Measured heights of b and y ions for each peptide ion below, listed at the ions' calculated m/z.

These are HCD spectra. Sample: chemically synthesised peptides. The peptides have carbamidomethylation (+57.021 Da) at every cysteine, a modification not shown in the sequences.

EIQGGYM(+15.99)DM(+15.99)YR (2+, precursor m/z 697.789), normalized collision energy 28
175.119  129 = y1;
243.134  165 = b2;
338.182  160 = y2;
371.193  133 = b3;
374.144  42 = y5++;
428.214  27 = b4;
455.675  88 = y6++;
484.186  78 = y7++;
485.218  140 = y3;
512.697  81 = y8++;
576.726  588 = y9++;
600.245  393 = y4;
633.268  45 = y10++;
747.280  353 = y5;
795.334  5 = b7;
910.343  169 = y6;
910.361  169 = b8;
967.365  262 = y7;
1024.386  999 = y8;
1057.396  3 = b9;
1152.445  231 = y9;
1220.460  3 = b10

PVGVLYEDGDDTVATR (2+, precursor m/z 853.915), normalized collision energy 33
175.119  193 = y1;
197.128  453 = b2;
254.150  999 = b3;
347.204  130 = y3;
353.218  726 = b4;
446.272  61 = y4;
466.302  271 = b5;
547.320  406 = y5;
629.366  51 = b6;
662.347  274 = y6;
777.374  75 = y7;
834.395  579 = y8;
949.422  455 = y9;
1078.465  515 = y10;
1241.528  917 = y11;
1354.612  754 = y12;
1453.681  89 = y13;
1510.702  420 = y14

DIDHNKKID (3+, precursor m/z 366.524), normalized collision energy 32
134.045  476 = y1;
247.129  312 = y2;
375.224  388 = y3;
377.714  851 = y6++;
426.222  597 = b7++;
435.227  999 = y7++;
503.319  207 = y4;
617.362  343 = y5

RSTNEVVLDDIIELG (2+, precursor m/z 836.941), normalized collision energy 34
189.123  90 = y2;
318.166  14 = y3;
393.709  130 = b7++;
450.251  91 = b8++;
459.231  18 = b4;
507.764  28 = b9++;
565.278  86 = b10++;
588.274  90 = b5;
621.820  17 = b11++;
659.361  18 = y6;
687.342  264 = b6;
786.410  386 = b7;
899.495  110 = b8;
1014.521  132 = b9;
1129.548  999 = b10;
1214.651  20 = y11;
1242.632  408 = b11;
1355.717  107 = b12;
1484.759  134 = b13